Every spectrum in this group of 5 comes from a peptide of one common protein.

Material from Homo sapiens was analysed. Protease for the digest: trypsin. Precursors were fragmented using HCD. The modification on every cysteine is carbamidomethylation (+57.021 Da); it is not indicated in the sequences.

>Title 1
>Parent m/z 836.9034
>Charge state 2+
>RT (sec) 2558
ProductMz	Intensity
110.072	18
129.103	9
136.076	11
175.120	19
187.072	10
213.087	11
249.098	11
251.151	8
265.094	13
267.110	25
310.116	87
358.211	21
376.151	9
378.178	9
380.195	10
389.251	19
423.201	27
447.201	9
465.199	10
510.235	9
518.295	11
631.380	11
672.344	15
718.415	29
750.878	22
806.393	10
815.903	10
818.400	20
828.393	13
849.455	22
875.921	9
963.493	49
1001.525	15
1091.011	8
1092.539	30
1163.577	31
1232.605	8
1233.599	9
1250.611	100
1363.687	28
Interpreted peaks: 110.072: immonium H, 175.120: y1, 251.151: HI internal, 310.116: b2, 389.251: y3, 423.201: b3, 510.235: b4, 518.295: y4, 631.380: y5, 718.415: y6, 750.878: y13^2, 828.393: p-17^2, 849.455: y7, 963.493: y8, 1092.539: y9, 1163.577: y10, 1232.605: y11-18, 1233.599: y11-17, 1250.611: y11, 1363.687: y12
What it could be:
1. (carb)-EHISAENMSLETLR (0.99)

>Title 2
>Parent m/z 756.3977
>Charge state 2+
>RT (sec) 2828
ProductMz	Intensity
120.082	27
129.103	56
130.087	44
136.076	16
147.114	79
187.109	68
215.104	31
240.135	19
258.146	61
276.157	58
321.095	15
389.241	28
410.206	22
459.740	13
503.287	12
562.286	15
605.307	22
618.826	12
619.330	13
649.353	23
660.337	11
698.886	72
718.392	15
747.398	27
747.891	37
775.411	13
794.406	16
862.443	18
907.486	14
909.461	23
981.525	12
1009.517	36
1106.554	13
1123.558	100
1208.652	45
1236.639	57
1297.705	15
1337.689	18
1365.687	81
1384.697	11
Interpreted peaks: 120.082: immonium F, 129.103: y1-18, 130.087: y1-17, 147.114: y1, 187.109: a2, 215.104: b2, 258.146: y2-18, 276.157: y2, 389.241: y3, 503.287: y4, 562.286: b10^2, 605.307: b5, 618.826: b11^2, 619.330: b11^2 isotope, 649.353: y11^2, 698.886: y12^2, 718.392: b6, 747.398: p-18^2, 747.891: p-17^2, 775.411: b7, 794.406: y7, 862.443: b8, 907.486: y8, 981.525: a9, 1009.517: b9, 1123.558: b10, 1208.652: a11, 1236.639: b11, 1297.705: y11, 1337.689: a12, 1365.687: b12
What it could be:
1. DVSFRLGSFNLEK (0.99)

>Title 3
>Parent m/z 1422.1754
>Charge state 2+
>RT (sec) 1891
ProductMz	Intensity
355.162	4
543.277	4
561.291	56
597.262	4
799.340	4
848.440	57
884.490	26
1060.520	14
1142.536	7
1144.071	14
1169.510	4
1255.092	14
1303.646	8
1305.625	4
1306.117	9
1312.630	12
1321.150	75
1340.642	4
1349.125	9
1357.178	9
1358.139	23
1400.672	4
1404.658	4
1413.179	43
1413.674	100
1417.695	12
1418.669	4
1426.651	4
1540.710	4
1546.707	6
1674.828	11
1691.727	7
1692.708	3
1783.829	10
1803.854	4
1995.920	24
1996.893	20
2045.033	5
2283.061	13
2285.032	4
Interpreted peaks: 355.162: PQE internal, 543.277: y5-18, 561.291: y5, 597.262: PQENQ internal, 799.340: b7, 848.440: y8, 1060.520: y10, 1144.071: y20^2, 1169.510: b10, 1255.092: b22^2, 1303.646: y12, 1305.625: b23^2, 1306.117: b23^2 isotope, 1312.630: y23-17^2, 1321.150: y23^2, 1349.125: b24^2, 1400.672: y13-17, 1413.179: p-18^2, 1413.674: p-17^2, 1417.695: y13, 1426.651: b12, 1540.710: b13, 1546.707: y14, 1674.828: y15, 1783.829: b15, 1803.854: y16, 1995.920: b17, 2045.033: y18, 2283.061: b20
What it could be:
1. MAPQENQLQEKENSRPDSSLPETSK (0.99)

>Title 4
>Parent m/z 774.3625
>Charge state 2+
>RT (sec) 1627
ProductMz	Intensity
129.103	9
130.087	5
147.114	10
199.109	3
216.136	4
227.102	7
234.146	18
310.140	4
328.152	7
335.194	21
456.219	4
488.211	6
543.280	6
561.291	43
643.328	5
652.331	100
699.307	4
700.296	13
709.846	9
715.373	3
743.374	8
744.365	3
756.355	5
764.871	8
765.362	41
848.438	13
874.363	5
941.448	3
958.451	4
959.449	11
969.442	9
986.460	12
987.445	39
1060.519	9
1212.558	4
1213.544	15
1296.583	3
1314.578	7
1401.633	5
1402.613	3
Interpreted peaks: 129.103: y1-18, 130.087: y1-17, 147.114: y1, 199.109: PE-28 internal, 216.136: y2-18, 227.102: PE internal, 234.146: y2, 310.140: PET-18 internal, 328.152: PET internal, 335.194: y3, 456.219: N(deam)SRP internal, 488.211: b4, 543.280: y5-18, 561.291: y5, 643.328: y12-18^2, 652.331: y12^2, 700.296: b6, 709.846: y13^2, 765.362: p-18^2, 848.438: y8, 874.363: b8, 959.449: a9, 969.442: b9-18, 987.445: b9, 1060.519: y10, 1213.544: b11, 1296.583: b12-18, 1314.578: b12, 1401.633: b13
What it could be:
1. EN(deam)SRPDSSLPETSK (0.99)

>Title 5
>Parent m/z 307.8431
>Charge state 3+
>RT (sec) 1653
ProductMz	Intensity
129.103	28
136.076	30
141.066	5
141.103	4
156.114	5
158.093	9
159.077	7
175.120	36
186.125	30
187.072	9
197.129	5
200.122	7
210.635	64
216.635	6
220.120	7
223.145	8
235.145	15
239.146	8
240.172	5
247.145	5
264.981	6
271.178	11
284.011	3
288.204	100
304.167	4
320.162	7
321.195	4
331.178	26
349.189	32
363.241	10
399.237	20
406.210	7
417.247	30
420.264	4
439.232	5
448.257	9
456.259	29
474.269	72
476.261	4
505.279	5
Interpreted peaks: 136.076: immonium Y, 158.093: y1-17, 159.077: GE-28 internal, 175.120: y1, 186.125: b2, 187.072: GE internal, 200.122: y3-18^2, 271.178: y2-17, 288.204: y2, 320.162: YVG internal, 321.195: a3, 331.178: b3-18, 349.189: b3, 399.237: y3-18, 417.247: y3, 420.264: a4, 448.257: b4, 456.259: y4-18, 474.269: y4, 505.279: b5
What it could be:
1. GKYVGELR (0.99)

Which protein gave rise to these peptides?
DNA repair protein XRCC4 (XRCC4, Q13426).

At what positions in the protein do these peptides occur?
GKYVGELR (64-71), DVSFRLGSFNLEK (103-115), MAPQENQLQEKENSRPDSSLPETSK (286-310), ENSRPDSSLPETSK (297-310), EHISAENMSLETLR (312-325).

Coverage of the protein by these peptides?
18% coverage, from 60 of 336 residues.